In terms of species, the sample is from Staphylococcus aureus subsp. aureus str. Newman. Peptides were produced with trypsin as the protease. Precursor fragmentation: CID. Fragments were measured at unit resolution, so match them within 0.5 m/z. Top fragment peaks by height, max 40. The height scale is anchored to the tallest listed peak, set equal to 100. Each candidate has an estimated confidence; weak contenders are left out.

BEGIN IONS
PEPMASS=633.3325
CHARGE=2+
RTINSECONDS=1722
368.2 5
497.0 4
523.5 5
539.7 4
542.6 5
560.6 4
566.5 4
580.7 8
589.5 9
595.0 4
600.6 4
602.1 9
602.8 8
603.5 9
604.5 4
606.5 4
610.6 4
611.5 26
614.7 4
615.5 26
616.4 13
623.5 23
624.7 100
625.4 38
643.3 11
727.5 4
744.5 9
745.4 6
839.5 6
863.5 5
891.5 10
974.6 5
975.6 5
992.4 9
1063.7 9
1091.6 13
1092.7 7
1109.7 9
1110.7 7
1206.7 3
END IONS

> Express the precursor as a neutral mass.
First m/z − 1.00728, then × 2: 1264.650 Da.

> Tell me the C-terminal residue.
Arginine, symbol R.

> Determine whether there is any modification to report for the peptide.
No, there is none to report.

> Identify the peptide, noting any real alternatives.
RGGGVSETFTVR
How sure: 0.99

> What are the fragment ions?
y5-NH3 606.5
y5 623.5
precursor-H2O^2+ 624.7
b7 643.3
b8-NH3 727.5
b8 744.5
y7 839.5
a9 863.5
b9 891.5
b10-H2O 974.6
b10-NH3 975.6
b10 992.4
b11 1091.6
y11 1109.7
y11 isotope 1110.7

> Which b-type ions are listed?
b7, b8, b9, b10 and b11.

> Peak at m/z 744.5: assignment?
Identity of m/z 744.5: b8 - the first 8 residues (RGGGVSET), charge 1+.